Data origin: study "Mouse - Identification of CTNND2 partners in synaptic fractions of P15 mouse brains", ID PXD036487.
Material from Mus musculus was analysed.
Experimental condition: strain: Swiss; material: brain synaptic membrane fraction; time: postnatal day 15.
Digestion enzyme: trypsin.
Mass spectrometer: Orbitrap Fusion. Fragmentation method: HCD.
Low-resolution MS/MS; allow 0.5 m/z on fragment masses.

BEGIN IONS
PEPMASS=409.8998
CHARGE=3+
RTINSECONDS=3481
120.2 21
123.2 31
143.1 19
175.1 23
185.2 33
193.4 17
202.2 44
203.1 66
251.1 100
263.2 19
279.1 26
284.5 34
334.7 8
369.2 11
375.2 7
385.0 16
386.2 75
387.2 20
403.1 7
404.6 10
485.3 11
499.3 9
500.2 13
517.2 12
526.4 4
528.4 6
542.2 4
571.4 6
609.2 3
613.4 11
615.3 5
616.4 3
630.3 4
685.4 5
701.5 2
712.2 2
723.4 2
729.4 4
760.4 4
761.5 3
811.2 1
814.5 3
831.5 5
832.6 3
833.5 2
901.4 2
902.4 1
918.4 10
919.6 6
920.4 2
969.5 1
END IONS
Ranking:
1. VLPSAFNIPNR [99%]
Modifications: none; Elemental formula: C56H90N16O15; Calculated monoisotopic mass: 1226.6772 Da; Intensity explained: 31%; Bonds covered: 7 of 10; Precursor neutral mass: 1226.678 Da; Order taken from the database: V1-P3, P9-N10
Marked peaks:
175.1 y1
386.2 y3
499.3 y4
613.4 y5
760.4 y6
831.5 y7
918.4 y8
615.3 b6
729.4 b7
901.4 y8-NH3
185.2 a2
369.2 a4 or y3-NH3
387.2 y3 iso1
761.5 y6 iso1
832.6 y7 iso1
902.4 y8-NH3 iso1
919.6 y8 iso1